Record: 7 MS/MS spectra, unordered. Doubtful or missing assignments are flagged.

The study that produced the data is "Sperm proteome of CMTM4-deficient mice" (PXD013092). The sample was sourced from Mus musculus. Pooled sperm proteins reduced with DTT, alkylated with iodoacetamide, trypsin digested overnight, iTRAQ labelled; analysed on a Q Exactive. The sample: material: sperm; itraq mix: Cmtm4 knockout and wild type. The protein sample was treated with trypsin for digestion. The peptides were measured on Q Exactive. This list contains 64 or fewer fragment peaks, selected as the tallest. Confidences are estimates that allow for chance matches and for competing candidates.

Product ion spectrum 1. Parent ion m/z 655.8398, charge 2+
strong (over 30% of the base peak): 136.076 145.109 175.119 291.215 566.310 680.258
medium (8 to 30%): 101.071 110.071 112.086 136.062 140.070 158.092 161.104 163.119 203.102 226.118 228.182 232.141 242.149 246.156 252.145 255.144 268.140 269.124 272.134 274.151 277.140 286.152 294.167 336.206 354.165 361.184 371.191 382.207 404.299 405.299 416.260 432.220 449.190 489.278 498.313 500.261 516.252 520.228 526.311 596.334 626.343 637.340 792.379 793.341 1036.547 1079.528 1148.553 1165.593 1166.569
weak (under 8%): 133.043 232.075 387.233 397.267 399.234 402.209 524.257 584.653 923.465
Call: (itraq4)-STSVESSNLSR
ID confidence: 0.50
Fragment matches: y1 at 175.119, y4 at 489.278, y7 at 792.379, y10 at 1079.528, b1 at 232.141, y1-NH3 at 158.092, b3-H2O at 402.209, immonium R-NH3 at 112.086, intact tag at 145.109

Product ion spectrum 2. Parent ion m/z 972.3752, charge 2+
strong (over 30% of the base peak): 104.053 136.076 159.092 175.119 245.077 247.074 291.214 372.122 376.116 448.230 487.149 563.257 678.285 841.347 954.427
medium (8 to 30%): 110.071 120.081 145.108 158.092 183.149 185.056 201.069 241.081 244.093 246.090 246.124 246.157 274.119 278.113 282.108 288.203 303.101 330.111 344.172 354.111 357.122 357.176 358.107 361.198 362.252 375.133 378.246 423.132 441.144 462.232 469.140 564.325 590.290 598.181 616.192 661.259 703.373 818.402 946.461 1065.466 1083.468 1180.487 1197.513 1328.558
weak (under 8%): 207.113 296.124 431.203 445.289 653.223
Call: no peptide assigned

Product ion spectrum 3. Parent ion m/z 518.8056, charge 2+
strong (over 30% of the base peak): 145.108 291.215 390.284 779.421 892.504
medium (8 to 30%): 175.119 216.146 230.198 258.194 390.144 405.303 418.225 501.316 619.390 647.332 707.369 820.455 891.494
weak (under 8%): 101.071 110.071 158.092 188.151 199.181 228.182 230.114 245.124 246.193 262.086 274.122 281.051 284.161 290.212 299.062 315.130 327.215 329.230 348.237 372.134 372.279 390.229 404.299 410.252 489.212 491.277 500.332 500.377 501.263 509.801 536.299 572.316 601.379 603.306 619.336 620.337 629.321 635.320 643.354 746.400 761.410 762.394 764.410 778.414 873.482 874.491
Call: unassigned

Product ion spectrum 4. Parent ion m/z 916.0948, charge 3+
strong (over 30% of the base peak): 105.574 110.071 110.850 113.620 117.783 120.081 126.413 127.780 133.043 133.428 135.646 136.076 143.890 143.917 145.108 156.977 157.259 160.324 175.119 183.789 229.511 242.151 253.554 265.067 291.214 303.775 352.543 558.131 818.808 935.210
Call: no confident match

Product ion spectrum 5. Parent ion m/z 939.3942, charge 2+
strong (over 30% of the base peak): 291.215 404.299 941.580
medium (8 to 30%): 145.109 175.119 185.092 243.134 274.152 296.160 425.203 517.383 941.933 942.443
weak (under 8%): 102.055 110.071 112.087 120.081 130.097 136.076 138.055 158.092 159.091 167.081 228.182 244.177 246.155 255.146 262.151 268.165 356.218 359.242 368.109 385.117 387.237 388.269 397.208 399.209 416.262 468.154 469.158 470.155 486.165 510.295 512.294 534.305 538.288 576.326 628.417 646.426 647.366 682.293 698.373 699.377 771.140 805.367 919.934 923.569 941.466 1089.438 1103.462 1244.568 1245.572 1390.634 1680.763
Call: unassigned

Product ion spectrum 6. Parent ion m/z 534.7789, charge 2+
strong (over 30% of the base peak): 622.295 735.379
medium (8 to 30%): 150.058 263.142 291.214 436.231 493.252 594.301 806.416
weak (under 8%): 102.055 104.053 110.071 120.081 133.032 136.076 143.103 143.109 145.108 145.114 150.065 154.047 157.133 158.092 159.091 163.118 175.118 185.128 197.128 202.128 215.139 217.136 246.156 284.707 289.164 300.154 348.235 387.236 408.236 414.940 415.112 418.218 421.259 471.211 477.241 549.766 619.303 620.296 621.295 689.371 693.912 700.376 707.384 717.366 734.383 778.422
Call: not identified

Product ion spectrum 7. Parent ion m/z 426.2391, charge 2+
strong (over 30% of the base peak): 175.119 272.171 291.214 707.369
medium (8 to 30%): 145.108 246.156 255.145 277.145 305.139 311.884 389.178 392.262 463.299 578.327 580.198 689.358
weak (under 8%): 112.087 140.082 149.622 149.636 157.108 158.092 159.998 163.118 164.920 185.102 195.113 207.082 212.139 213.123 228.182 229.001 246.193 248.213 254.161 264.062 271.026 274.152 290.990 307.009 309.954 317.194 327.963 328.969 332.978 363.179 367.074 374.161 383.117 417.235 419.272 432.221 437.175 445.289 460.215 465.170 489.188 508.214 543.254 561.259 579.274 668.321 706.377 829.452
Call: no peptide assigned